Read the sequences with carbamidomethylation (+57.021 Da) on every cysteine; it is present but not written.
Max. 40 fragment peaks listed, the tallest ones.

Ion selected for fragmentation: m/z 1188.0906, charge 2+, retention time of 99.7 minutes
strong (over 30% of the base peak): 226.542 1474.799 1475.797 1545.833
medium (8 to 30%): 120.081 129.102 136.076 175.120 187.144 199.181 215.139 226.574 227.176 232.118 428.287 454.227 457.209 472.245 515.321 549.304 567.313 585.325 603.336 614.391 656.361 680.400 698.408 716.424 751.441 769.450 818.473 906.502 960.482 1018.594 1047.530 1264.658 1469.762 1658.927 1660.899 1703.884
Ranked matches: {"TIDNDLSFTDFSIGFITALER": 0.75}
Neutral mass: 2374.167 Da
Peak identities: y1 175.120 | y8 906.502 | y13 1469.762 | y15 1703.884 | b2 215.139 | a2 187.144 | immonium F 120.081

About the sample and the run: Species of origin: Fervidobacterium pennivorans DSM 9078. Conditions of this sample: strain: DSM 9078; genome: CP003260. The peptides result from digestion with trypsin. Spectra were acquired on Orbitrap Exploris 480.